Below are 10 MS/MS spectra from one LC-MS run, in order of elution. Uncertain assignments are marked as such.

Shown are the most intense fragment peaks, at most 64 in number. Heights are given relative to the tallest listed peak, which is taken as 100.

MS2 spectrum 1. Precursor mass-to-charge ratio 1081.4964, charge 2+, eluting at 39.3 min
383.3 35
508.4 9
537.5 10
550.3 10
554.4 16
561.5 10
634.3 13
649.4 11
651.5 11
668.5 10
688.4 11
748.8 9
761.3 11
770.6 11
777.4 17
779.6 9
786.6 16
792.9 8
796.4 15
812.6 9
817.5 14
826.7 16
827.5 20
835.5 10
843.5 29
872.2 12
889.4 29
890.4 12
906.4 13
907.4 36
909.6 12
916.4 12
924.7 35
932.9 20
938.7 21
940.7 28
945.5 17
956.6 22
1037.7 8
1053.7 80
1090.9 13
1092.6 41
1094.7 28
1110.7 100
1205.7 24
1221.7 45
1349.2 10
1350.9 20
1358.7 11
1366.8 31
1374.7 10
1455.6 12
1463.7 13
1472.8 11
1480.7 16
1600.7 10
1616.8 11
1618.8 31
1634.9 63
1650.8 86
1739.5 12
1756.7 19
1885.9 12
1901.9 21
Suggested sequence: GAP[+15.9949]GPDGNNGAQGP[+15.9949]P[+15.9949]GPQGVQGGK (doubtful); else GAP[+15.9949]GPDGNNGAQGPP[+15.9949]GP[+15.9949]QGVQGGK (doubtful)
Labelled peaks (best match): 550.3 [b7-18] | 770.6 [y8] | 779.6 [b9-17] | 796.4 [b9] | 826.7 [y18^2+] | 827.5 [y9] | 835.5 [b10-18] | 906.4 [b11-18] | 907.4 [b11-17] | 924.7 [b11] | 932.9 [y20^2+] | 940.7 [y10] | 1053.7 [y11] | 1092.6 [b13-17] | 1110.7 [y12] | 1205.7 [b14-17] | 1366.8 [y15] | 1374.7 [b16-18] | 1463.7 [y16-17] | 1472.8 [b17-17] | 1480.7 [y16] | 1600.7 [b18-17] | 1634.9 [y18-17] | 1901.9 [b21]

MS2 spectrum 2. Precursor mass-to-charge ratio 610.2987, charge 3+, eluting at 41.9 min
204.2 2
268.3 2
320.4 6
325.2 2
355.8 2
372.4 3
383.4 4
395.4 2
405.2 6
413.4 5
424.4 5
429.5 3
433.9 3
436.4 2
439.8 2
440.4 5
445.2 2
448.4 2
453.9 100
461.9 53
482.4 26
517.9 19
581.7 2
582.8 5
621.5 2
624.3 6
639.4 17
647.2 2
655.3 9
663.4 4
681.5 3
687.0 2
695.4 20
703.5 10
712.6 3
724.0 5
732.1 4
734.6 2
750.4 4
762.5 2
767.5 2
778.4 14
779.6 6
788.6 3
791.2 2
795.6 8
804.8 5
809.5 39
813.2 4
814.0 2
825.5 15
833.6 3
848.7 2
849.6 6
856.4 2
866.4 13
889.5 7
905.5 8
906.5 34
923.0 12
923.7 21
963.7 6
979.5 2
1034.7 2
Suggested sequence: VGP[+15.9949]P[+15.9949]GPSGNAGPP[+15.9949]GPP[+15.9949]GPAGK (tentative); else VGPP[+15.9949]GP[+15.9949]SGNAGPP[+15.9949]GPP[+15.9949]GPAGK (doubtful)
Labelled peaks (best match): 204.2 [y2] | 320.4 [y7^2+] | 372.4 [y4] | 383.4 [b4] | 429.5 [y5] | 433.9 [b10^2+] | 453.9 [y10^2+] | 482.4 [y11^2+] | 517.9 [y12^2+] | 621.5 [y7-18] | 624.3 [b7] | 639.4 [y7] | 663.4 [b8-18] | 681.5 [b8] | 695.4 [y16^2+] | 724.0 [y17^2+] | 795.6 [b9] | 809.5 [y9] | 866.4 [b10] | 889.5 [y10-17] | 905.5 [b11-18] | 906.5 [y10] | 923.7 [b11] | 963.7 [y11]

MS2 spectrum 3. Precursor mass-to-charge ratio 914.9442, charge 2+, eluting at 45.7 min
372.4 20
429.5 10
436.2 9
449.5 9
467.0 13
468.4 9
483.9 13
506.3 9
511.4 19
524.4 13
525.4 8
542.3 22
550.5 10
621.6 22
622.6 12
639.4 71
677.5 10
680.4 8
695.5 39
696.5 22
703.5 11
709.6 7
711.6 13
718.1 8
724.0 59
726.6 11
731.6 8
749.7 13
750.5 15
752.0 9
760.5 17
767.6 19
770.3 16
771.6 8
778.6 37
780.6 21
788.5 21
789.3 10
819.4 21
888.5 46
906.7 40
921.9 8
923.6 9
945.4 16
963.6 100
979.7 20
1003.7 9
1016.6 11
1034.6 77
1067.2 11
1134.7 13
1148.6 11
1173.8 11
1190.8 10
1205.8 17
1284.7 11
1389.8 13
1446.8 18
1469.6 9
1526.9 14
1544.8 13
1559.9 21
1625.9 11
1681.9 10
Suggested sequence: VGP[+15.9949]P[+15.9949]GPSGNAGPP[+15.9949]GPP[+15.9949]GPAGK (leaning)
Labelled peaks: 372.4 [y4] | 429.5 [y5] | 524.4 [y6-18] | 542.3 [y6] | 639.4 [y7] | 695.5 [y16^2+] | 696.5 [y8] | 724.0 [y17^2+] | 767.6 [a9] | 780.6 [y18^2+] | 923.6 [b11] | 963.6 [y11] | 1003.7 [b12-17] | 1034.6 [y12] | 1148.6 [y13] | 1190.8 [b14] | 1205.8 [y14] | 1389.8 [y16] | 1446.8 [y17] | 1526.9 [a18] | 1559.9 [y18] | 1625.9 [b19]

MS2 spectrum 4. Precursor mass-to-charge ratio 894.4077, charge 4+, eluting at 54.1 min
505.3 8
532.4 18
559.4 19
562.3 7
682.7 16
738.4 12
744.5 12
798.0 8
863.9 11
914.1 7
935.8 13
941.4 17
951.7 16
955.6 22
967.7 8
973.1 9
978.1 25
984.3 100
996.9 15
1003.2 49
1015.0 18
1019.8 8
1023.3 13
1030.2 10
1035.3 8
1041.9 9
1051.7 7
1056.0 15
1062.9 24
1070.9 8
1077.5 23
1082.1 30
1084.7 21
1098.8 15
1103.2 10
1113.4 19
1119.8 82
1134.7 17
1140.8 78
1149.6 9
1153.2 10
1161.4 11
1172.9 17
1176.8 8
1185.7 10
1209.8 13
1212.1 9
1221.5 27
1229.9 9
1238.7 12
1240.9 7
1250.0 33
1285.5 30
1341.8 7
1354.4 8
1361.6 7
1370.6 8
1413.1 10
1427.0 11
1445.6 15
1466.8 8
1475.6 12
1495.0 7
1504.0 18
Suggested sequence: GPP[+15.9949]GPM[+15.9949]GPP[+15.9949]GLAGPP[+15.9949]GESGREGAP[+15.9949]GAEGSP[+15.9949]GRDGSP[+15.9949]GAK (doubtful); else GP[+15.9949]P[+15.9949]GPMGPP[+15.9949]GLAGPP[+15.9949]GESGREGAP[+15.9949]GAEGSP[+15.9949]GRDGSP[+15.9949]GAK (doubtful)
Labelled peaks (best match): 532.4 [y6] | 682.7 [y22^3+] | 744.5 [y16^2+ or y24^3+] | 914.1 [y30^3+] | 955.6 [y10-18] | 984.3 [y32^3+] | 1003.2 [y33^3+] | 1023.3 [y22^2+] | 1077.5 [b12] | 1134.7 [b13] | 1140.8 [y37^3+] | 1172.9 [y25^2+] | 1221.5 [y26^2+] | 1229.9 [b27^2+] | 1240.9 [y27-18^2+] | 1250.0 [y27^2+] | 1285.5 [y28^2+] | 1341.8 [y29^2+] | 1370.6 [y30^2+] | 1427.0 [y31^2+] | 1475.6 [y32^2+] | 1495.0 [y33-18^2+] | 1504.0 [y33^2+]

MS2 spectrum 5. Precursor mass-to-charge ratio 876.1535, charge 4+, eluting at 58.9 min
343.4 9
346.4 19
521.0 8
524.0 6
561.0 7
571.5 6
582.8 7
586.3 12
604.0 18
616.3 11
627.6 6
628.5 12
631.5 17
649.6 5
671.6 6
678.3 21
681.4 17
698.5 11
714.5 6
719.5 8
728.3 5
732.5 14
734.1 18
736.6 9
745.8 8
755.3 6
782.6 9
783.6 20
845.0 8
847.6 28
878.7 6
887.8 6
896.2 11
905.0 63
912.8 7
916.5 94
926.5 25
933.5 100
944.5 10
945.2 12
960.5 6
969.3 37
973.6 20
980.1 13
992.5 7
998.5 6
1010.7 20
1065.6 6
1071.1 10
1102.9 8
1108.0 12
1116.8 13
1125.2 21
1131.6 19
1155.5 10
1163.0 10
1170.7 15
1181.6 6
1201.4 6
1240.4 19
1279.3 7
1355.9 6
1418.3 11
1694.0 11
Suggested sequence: GAP[+15.9949]GDRGEP[+15.9949]GPP[+15.9949]GPAGFAGPP[+15.9949]GADGQPGAKGEP[+15.9949]GDAGAK (doubtful); else GAP[+15.9949]GDRGEP[+15.9949]GPPGP[+15.9949]AGFAGPP[+15.9949]GADGQPGAKGEP[+15.9949]GDAGAK (doubtful)
Labelled peaks (best match): 346.4 [y4] | 571.5 [y19^3+] | 604.0 [y20^3+] | 627.6 [b7] | 631.5 [y7] | 681.4 [b15^2+] | 714.5 [y24^3+] | 783.6 [b17^2+] | 847.6 [b19^2+ or y19-18^2+] | 878.7 [y30^3+] | 905.0 [y20^2+] | 916.5 [y31^3+] | 926.5 [b10] | 933.5 [y21^2+] | 969.3 [y22^2+] | 1071.1 [y24^2+] | 1102.9 [b25^2+] | 1155.5 [y26^2+] | 1170.7 [y13] | 1240.4 [y28^2+] | 1279.3 [b29^2+] | 1355.9 [y15] | 1694.0 [b19]

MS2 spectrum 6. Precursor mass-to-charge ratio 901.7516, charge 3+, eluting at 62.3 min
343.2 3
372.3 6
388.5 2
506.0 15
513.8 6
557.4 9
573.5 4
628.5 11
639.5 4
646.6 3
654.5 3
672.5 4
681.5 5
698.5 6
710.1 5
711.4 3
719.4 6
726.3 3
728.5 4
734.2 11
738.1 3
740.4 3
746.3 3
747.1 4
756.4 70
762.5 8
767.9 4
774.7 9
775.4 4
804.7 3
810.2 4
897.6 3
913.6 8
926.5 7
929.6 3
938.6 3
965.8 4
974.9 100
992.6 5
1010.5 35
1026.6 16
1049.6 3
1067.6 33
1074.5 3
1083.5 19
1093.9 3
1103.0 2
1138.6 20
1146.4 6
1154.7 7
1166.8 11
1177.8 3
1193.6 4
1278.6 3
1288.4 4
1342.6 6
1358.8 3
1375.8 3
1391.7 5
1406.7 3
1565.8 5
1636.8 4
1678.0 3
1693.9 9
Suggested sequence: GAP[+15.9949]GDRGEP[+15.9949]GPP[+15.9949]GPAGFAGPP[+15.9949]GADGQPGAK (doubtful)
Labelled peaks: 372.3 [y4] | 506.0 [y11^2+] | 557.4 [y6] | 654.5 [y7-18] | 681.5 [b15^2+] | 710.1 [b16^2+] | 756.4 [b8] | 774.7 [b17-18^2+] | 913.6 [y10] | 926.5 [b10] | 974.9 [y22^2+] | 992.6 [y11-18] | 1010.5 [y11] | 1049.6 [y12-18] | 1067.6 [y12] | 1138.6 [y13] | 1166.8 [b26^2+] | 1193.6 [b13] | 1288.4 [y28^2+] | 1342.6 [y15] | 1565.8 [b17] | 1636.8 [b18] | 1693.9 [b19]

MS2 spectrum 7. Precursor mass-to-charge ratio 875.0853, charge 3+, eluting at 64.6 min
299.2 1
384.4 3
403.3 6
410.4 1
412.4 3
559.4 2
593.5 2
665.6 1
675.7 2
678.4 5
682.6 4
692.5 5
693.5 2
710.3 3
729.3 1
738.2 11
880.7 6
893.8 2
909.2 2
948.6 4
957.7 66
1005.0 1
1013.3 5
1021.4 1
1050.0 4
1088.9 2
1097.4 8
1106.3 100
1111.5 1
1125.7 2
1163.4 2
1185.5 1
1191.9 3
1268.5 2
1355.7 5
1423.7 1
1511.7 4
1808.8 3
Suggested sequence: GLAGLP[+15.9949]GQPGPP[+15.9949]GHP[+15.9949]GPP[+15.9949]GEP[+15.9949]GTDGAAGK (doubtful)
Labelled peaks: 299.2 [b4] | 384.4 [a5] | 403.3 [y5] | 412.4 [b5] | 593.5 [y13^2+] | 678.4 [y15^2+] | 692.5 [b8-18] | 710.3 [b8] | 738.2 [y24^3+ or y16-18^2+] | 880.7 [y19^2+] | 948.6 [y21-18^2+] | 957.7 [y21^2+] | 1050.0 [y23^2+] | 1097.4 [y24-18^2+] | 1106.3 [y24^2+] | 1191.9 [y26^2+] | 1355.7 [y15]

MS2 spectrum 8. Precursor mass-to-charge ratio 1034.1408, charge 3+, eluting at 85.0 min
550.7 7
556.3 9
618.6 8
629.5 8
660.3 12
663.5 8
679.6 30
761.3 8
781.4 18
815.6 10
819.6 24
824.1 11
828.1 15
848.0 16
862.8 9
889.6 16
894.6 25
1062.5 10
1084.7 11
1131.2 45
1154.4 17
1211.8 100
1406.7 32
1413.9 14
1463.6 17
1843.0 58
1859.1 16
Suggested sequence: GLP[+15.9949]GP[+15.9949]PGAP[+15.9949]GPQGFQGPPGEP[+15.9949]GEP[+15.9949]GASGPMGP[+15.9949]R (doubtful); else GLP[+15.9949]GP[+15.9949]PGAP[+15.9949]GPQGFQGPPGEP[+15.9949]GEP[+15.9949]GASGPM[+15.9949]GPR (doubtful); else GLP[+15.9949]GPP[+15.9949]GAP[+15.9949]GPQGFQGPPGEP[+15.9949]GEPGASGPM[+15.9949]GP[+15.9949]R (doubtful)
Labelled peaks (best match): 556.3 [y5-17] | 629.5 [y13^2+] | 781.4 [b17^2+] | 819.6 [y17^2+] | 848.0 [y18^2+] | 1131.2 [b13] | 1211.8 [y25^2+] | 1406.7 [b15] | 1463.6 [b16 or b32^2+]

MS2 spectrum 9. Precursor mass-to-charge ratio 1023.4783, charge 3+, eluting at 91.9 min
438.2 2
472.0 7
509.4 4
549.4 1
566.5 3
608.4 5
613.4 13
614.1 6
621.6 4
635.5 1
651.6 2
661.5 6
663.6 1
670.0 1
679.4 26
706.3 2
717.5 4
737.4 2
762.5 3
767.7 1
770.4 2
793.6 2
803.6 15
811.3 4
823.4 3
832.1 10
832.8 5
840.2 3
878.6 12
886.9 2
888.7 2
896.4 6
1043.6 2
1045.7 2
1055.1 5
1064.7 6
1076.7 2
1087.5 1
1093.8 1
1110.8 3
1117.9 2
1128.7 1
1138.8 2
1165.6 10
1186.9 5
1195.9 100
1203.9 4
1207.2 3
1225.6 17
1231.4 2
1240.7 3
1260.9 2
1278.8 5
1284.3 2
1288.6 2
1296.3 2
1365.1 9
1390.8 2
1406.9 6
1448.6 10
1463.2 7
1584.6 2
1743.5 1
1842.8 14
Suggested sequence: GLPGP[+15.9949]P[+15.9949]GAP[+15.9949]GPQGFQGPPGEPGEP[+15.9949]GASGPMGPR (doubtful); else GLP[+15.9949]GPP[+15.9949]GAP[+15.9949]GPQGFQGPPGEPGEPGASGPMGP[+15.9949]R (doubtful)
Labelled peaks (best match): 472.0 [y10^2+] | 608.4 [b7] | 613.4 [y13^2+] | 661.5 [b8-18] | 679.4 [b8] | 803.6 [y17^2+] | 811.3 [y9-18] | 832.1 [y18^2+] | 896.4 [y19^2+] | 1055.1 [b23-18^2+] | 1110.8 [y23^2+] | 1195.9 [y25^2+] | 1225.6 [y13] | 1278.8 [b14] | 1406.9 [b15]

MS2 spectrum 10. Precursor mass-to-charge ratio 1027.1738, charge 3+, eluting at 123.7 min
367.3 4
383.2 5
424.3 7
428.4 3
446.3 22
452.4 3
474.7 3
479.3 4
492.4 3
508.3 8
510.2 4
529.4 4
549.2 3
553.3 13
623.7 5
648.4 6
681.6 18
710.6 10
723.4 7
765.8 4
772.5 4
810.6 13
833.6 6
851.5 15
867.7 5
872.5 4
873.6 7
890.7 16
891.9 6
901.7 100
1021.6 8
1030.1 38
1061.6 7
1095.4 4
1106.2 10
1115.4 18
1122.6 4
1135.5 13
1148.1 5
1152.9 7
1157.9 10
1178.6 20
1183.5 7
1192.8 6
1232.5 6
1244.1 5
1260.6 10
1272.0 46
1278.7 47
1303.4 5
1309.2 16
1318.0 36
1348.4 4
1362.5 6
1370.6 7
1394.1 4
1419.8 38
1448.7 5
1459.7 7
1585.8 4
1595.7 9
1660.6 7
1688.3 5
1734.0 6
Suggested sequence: GIP[+15.9949]GPVGEQGLP[+15.9949]GSP[+15.9949]GPDGP[+15.9949]PGPMGP[+15.9949]P[+15.9949]GLPGLK (doubtful); else GIP[+15.9949]GPVGEQGLP[+15.9949]GSP[+15.9949]GPDGP[+15.9949]PGPMGP[+15.9949]PGLP[+15.9949]GLK (doubtful)
Labelled peaks (best match): 710.6 [y15^2+] | 723.4 [b8] | 810.6 [y8] | 851.5 [b9] | 901.7 [y19^2+] | 1021.6 [b11] | 1030.1 [y22^2+] | 1106.2 [y24-18^2+] | 1115.4 [y24^2+] | 1135.5 [b25^2+] | 1260.6 [b14-18] | 1272.0 [y27^2+] | 1278.7 [b14] | 1419.8 [y15] | 1448.7 [b16]

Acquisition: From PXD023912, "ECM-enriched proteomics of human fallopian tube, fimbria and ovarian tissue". organism=Homo sapiens. Recorded for this sample: material: ovary; clinical group: healthy; extract: ECM-enriched fraction. The proteins had been digested by trypsin. The mass spectrometer was Q Exactive. MS2 resolution: low (0.5 m/z tolerance).